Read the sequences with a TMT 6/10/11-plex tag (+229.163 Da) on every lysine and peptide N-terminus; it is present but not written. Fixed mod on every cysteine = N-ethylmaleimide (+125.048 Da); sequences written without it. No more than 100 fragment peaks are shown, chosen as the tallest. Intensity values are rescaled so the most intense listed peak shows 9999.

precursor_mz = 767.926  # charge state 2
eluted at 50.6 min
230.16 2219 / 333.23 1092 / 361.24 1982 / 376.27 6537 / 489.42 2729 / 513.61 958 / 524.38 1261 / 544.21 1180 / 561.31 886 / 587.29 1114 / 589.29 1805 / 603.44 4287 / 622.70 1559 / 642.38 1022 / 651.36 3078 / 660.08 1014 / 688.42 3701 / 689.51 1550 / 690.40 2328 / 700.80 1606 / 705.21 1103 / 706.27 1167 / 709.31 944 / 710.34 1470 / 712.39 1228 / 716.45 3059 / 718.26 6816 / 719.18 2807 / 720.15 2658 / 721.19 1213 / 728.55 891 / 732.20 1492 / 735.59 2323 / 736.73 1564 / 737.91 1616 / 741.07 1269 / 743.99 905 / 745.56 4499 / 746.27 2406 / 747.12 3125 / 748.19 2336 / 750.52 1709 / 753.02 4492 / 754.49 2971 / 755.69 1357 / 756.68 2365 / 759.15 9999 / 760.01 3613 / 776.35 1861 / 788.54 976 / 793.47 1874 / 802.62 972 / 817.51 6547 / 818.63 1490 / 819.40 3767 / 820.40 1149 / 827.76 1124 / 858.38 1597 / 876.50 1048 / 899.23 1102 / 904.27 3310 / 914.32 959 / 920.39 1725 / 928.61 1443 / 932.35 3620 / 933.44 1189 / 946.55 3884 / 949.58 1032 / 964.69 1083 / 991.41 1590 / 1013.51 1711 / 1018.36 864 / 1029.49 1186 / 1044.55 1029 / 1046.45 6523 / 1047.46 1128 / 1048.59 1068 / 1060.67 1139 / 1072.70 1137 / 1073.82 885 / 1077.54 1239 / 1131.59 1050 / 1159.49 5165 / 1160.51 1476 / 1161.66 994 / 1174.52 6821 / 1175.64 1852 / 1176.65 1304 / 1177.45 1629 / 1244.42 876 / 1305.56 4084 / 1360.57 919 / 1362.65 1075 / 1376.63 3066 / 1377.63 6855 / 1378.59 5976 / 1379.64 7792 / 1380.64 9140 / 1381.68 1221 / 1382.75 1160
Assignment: MCETLNLK (high, 99%)
Modified residues: only the fixed ones
Matched intensity: 37%
Backbone bonds with an ion: 7 of 7
Measured neutral mass: 1533.837 Da
Residues the ladder does not order: none
Explained peaks: 333.23 = a(1) | 361.24 = b(1) | 376.27 = y(1) | 489.42 = y(2) | 561.31 = a(2) | 589.29 = b(2) | 603.44 = y(3) | 716.45 = y(4) | 718.26 = b(3) | 719.18 = b(3) M+1 | 759.15 = parent-18^2+ | 817.51 = y(5) | 818.63 = y(5) M+1 | 819.40 = b(4) | 820.40 = b(4) M+1 | 914.32 = b(5)-18 | 932.35 = b(5) | 933.44 = b(5) M+1 | 946.55 = y(6) | 1046.45 = b(6) | 1047.46 = b(6) M+1 | 1131.59 = a(7) | 1159.49 = b(7) | 1160.51 = b(7) M+1 | 1174.52 = y(7) | 1175.64 = y(7) M+1

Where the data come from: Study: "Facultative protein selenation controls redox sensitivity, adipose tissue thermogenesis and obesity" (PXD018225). The sample was sourced from Mus musculus. Proteolysis was carried out with trypsin. Setup: LTQ Orbitrap Velos, CID. MS2 resolution: low (0.5 m/z tolerance).